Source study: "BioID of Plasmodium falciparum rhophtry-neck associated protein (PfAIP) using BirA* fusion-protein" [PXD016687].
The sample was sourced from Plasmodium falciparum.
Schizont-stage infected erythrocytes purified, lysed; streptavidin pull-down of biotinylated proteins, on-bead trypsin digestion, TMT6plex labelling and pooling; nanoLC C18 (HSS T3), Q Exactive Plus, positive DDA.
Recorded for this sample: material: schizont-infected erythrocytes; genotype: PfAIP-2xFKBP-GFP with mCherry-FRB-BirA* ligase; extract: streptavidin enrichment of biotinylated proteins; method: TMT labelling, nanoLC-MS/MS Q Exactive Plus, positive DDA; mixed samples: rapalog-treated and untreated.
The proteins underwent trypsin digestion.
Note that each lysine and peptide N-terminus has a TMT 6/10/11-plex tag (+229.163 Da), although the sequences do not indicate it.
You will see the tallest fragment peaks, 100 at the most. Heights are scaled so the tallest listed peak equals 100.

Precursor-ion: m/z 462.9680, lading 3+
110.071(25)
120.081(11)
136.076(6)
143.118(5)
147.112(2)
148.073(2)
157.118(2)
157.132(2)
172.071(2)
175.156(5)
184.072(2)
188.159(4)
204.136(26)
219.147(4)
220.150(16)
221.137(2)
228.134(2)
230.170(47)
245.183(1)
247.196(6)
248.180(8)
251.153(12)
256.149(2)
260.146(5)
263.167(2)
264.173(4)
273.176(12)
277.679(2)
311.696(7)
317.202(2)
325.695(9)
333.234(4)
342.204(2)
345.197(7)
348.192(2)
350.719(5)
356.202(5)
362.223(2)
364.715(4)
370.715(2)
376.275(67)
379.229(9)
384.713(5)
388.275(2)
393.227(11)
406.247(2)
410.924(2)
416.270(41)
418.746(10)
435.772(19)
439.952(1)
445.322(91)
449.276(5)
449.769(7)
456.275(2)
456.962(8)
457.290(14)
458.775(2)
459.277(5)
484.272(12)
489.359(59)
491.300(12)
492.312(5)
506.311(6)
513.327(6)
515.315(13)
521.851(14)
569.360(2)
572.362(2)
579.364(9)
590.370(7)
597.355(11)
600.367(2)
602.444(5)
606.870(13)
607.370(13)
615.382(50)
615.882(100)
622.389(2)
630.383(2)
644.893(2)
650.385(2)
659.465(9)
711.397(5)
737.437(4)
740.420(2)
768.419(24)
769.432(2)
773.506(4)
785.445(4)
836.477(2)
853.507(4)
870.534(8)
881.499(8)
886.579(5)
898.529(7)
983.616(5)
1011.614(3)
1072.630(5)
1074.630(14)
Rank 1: DRLNGIIK (very high)
Mods: only the fixed ones
Elemental formula: C56[13C]8H113N15[15N]2O16
Monoisotopic mass: 1385.8760 Da
Precursor error: +4.4 ppm
Share of listed intensity explained: 36%
Cleavages seen: 7 of 7
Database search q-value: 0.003
From protein: 26S proteasome regulatory subunit p55, putative (PF3D7_1017900, Q8IJM0)
Species: Plasmodium falciparum
Measured neutral mass: 1385.882 Da
Cleavage: one end was not made by the enzyme
Assignments:
m/z 230.17: tag ion
m/z 245.18: y2++
m/z 251.15: b2++
m/z 317.20: a1
m/z 345.20: b1
m/z 356.20: b4-NH3++
m/z 364.72: b4++
m/z 376.28: y1
m/z 384.71: b5-NH3++
m/z 393.23: b5++
m/z 449.77: b6++
m/z 456.96: parent-H2O+++
m/z 457.29: parent-NH3+++
m/z 484.27: b2-NH3
m/z 489.36: y2
m/z 506.31: b7++
m/z 521.85: y7++
m/z 597.36: b3-NH3
m/z 602.44: y3
m/z 659.47: y4
m/z 711.40: b4-NH3
m/z 768.42: b5-NH3
m/z 773.51: y5
m/z 785.45: b5
m/z 870.53: a6
m/z 881.50: b6-NH3
m/z 898.53: b6
m/z 983.62: a7
m/z 1011.61: b7